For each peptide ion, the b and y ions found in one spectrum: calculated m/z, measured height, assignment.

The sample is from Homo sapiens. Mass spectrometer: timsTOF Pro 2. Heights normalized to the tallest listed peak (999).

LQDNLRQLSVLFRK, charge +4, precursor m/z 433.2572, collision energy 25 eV
282.187; 999 = y4++
303.214; 737 = y2
434.735; 984 = b7++
450.282; 613 = y3
491.277; 693 = b8++
563.366; 663 = y4
584.328; 780 = b10++
662.435; 722 = y5
740.405; 438 = b6
744.936; 547 = y12++
749.467; 467 = y6
862.551; 489 = y7
868.464; 532 = b7

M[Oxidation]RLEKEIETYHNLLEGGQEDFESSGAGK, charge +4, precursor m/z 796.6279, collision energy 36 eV
419.225; 310 = y5
449.201; 431 = y9++
458.750; 466 = b7++
506.257; 396 = y6
513.722; 373 = y10++
523.271; 361 = b8++
546.270; 246 = b4
573.795; 380 = b9++
577.752; 351 = y11++
606.262; 284 = y12++
634.773; 271 = y13++
635.299; 495 = y7
699.294; 542 = y14++
723.856; 364 = b11++
780.877; 335 = b12++
782.368; 999 = y8
812.378; 377 = y16++
837.419; 175 = b13++
893.961; 399 = b14++
897.395; 338 = y9
958.483; 99 = b15++
986.993; 303 = b16++
1015.504; 421 = b17++
1026.438; 507 = y10
1079.533; 348 = b18++
1144.055; 35 = b19++
1201.568; 284 = b20++
1211.517; 140 = y12
1268.539; 204 = y13
1309.646; 175 = b10
1383.140; 204 = b23++
1397.582; 259 = y14
1510.666; 115 = y15

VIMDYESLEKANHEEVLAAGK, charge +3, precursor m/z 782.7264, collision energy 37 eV
213.160; 708 = b2
275.171; 624 = y3
344.200; 437 = b3
344.205; 552 = y7++
459.227; 473 = b4
459.293; 635 = y5
477.256; 994 = y9++
558.361; 250 = y6
569.796; 390 = y11++
622.291; 177 = b5
633.844; 801 = y12++
640.316; 567 = b11++
687.404; 120 = y7
697.337; 650 = b12++
698.365; 328 = y13++
751.333; 375 = b6
754.907; 661 = y14++
765.867; 999 = b13++
798.423; 780 = y15++
816.446; 276 = y8
830.388; 562 = b14++
838.365; 375 = b7
862.944; 640 = y16++
894.909; 708 = b15++
944.476; 525 = y17++
953.505; 557 = y9
1000.985; 572 = b17++
1001.989; 609 = y18++
1036.504; 593 = b18++
1067.510; 921 = y19++
1067.548; 416 = y10
1072.022; 130 = b19++
1080.492; 406 = b9
1124.052; 390 = y20++
1138.585; 312 = y11
1266.680; 156 = y12
1393.667; 354 = b12
1395.723; 151 = y13
1508.807; 166 = y14

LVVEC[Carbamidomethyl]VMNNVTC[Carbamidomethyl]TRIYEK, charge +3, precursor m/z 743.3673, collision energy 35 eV
213.160; 206 = b2
312.228; 126 = b3
439.219; 165 = y3
441.271; 293 = b4
485.245; 84 = y7++
535.769; 209 = y8++
552.303; 71 = y4
585.303; 97 = y9++
601.301; 133 = b5
642.324; 234 = y10++
699.346; 129 = y11++
700.370; 175 = b6
708.404; 35 = y5
764.866; 75 = y12++
809.452; 74 = y6
814.400; 187 = y13++
831.410; 45 = b7
894.416; 534 = y14++
895.442; 97 = b15++
958.937; 429 = y15++
969.482; 51 = y7
1008.471; 999 = y16++
1058.005; 160 = y17++
1059.496; 66 = b9
1070.530; 9 = y8
1158.565; 88 = b10
1169.598; 58 = y9
1283.641; 42 = y10
1397.684; 84 = y11
1528.725; 13 = y12

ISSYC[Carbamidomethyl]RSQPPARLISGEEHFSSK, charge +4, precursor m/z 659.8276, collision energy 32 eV
321.177; 374 = y3
367.677; 616 = y6++
468.245; 566 = y4
491.724; 424 = b8++
605.304; 420 = y5
624.296; 999 = b11++
734.347; 251 = y6
779.405; 721 = y14++
815.430; 265 = b14++
827.931; 488 = y15++
854.383; 310 = b7
863.389; 410 = y7
920.411; 278 = y8
951.978; 347 = b17++
982.441; 401 = b8
1007.443; 105 = y9
1016.499; 342 = b18++
1085.029; 137 = b19++

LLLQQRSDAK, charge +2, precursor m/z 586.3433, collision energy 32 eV
218.150; 526 = y2
227.175; 652 = b2
333.177; 362 = y3
340.259; 488 = b3
420.209; 348 = y4
468.318; 502 = b4
576.310; 999 = y5
596.377; 352 = b5
704.369; 319 = y6
752.478; 502 = b6
832.427; 671 = y7
839.510; 459 = b7
945.511; 984 = y8
954.537; 661 = b8
1025.574; 594 = b9
1058.595; 251 = y9